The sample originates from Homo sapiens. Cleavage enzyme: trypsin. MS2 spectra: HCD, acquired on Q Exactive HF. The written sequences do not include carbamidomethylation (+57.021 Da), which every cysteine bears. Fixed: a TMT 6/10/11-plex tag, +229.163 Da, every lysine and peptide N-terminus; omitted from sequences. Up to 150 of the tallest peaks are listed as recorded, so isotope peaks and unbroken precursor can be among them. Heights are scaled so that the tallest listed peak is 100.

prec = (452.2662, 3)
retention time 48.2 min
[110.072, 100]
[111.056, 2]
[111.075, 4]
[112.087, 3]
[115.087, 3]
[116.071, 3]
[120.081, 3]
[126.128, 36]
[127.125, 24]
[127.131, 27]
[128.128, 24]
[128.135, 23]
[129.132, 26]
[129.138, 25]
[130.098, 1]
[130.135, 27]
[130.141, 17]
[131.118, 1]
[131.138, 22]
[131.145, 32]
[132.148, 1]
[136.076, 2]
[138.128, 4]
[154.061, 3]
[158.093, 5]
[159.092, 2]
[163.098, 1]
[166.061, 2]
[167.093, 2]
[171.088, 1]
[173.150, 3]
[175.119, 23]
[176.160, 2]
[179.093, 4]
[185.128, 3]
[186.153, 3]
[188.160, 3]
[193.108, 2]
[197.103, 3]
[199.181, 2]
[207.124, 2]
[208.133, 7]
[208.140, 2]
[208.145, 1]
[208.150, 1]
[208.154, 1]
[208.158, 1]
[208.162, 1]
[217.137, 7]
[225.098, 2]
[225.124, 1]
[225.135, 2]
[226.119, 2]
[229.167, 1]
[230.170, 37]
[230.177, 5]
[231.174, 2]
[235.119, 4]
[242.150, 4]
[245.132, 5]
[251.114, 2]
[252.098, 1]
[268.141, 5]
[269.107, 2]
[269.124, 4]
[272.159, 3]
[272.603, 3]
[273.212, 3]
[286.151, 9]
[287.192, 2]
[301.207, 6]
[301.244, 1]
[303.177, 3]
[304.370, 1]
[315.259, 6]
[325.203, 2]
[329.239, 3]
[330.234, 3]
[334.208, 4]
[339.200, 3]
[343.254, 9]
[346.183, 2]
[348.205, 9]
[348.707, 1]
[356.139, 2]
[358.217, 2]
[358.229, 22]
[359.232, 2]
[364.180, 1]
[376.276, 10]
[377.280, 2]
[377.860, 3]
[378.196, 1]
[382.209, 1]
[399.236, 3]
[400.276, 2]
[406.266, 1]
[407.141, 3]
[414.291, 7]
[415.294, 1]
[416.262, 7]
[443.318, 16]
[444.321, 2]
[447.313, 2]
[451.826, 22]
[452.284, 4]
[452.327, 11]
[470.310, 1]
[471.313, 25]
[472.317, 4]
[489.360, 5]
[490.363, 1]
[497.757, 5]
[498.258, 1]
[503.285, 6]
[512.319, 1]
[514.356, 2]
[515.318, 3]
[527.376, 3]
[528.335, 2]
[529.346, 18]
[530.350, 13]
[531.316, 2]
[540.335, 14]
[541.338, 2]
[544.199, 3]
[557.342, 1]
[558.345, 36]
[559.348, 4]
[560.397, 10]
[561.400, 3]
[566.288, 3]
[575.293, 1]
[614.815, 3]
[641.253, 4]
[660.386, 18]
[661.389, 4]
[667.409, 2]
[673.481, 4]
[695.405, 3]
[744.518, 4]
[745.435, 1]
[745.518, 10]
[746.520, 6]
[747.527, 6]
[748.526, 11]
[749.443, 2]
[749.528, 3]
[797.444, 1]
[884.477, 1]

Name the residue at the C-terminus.
It is arginine (R).

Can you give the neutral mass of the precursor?
M = (m/z − 1.00728) × 3 = 1353.777 Da.

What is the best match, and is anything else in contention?
AGLSHMLIQR - near certain

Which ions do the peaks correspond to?
110.072 is H immonium, 111.075 is H immonium 13C, 112.087 is R-17 immonium, 126.128 is tag reporter, 127.125 is tag reporter, 127.131 is tag reporter, 128.128 is tag reporter, 128.135 is tag reporter, 129.132 is tag reporter, 129.138 is tag reporter, 130.135 is tag reporter, 130.141 is tag reporter, 131.138 is tag reporter, 131.145 is tag reporter, 132.148 is tag reporter 13C, 158.093 is y1-17, 175.119 is y1, 197.103 is internal-SH-28, 217.137 is internal-ML-28, 225.098 is internal-SH, 230.170 is cleaved tag, 231.174 is cleaved tag 13C, 242.150 is internal-IQ, 245.132 is internal-ML, 269.107 is internal-HM, 273.212 is a1, 286.151 is y2-17, 301.207 is b1, 303.177 is y2, 330.234 is a2, 339.200 is b5-18(2+), 348.205 is b5(2+), 348.707 is b5(2+) 13C, 356.139 is internal-SHM, 358.217 is internal-MLI, 358.229 is b2, 359.232 is b2 13C, 399.236 is y3-17, 416.262 is y3, 443.318 is a3, 444.321 is a3 13C, 471.313 is b3, 472.317 is b3 13C, 512.319 is y4-17, 529.346 is y4, 530.350 is a4, 540.335 is b4-18, 541.338 is b4-18 13C, 558.345 is b4, 559.348 is b4 13C, 660.386 is y5, 661.389 is y5 13C, 667.409 is a5, 695.405 is b5, 797.444 is y6, 884.477 is y7

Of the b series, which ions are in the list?
b1, b2, b3, b4 and b5.

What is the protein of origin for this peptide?
Alpha-mannosidase 2 (MAN2A1, Q16706), residues 304 to 313.

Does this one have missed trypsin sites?
None present.

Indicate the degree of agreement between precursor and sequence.
Taking 452.2657 as the calculated m/z, the error equals +1.0 ppm.